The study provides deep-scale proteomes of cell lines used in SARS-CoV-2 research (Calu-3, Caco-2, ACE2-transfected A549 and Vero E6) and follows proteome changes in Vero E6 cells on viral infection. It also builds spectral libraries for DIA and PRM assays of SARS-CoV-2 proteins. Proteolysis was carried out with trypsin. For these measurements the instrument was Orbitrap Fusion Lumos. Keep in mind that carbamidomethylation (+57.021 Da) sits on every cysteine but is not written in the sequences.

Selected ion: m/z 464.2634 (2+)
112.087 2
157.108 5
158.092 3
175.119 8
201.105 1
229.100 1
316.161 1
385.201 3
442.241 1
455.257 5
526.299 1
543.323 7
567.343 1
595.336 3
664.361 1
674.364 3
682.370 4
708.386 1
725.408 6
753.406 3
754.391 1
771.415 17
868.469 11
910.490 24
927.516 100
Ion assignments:
175.12,y1+
543.32,y5+
674.36,y6+
771.42,y7+
385.20,b3+
595.34,b5+
682.37,b6+
753.41,b7+
157.11,y1-H2O+
158.09,y1-NH3+
316.16,y3-NH3+
526.30,y5-NH3+
754.39,y7-NH3+
664.36,b6-H2O+
567.34,a5+
725.41,a7+
455.26,precursor-H2O++
927.52,precursor+
112.09,imm. R-NH3
Putative IDs: {"RPMPLSAR": 0.99}
PTMs: none
Elemental formula: C39H70N14O10S
Matched intensity: 81%
Backbone bonds with an ion: 6 of 7
Observed mass: 926.512 Da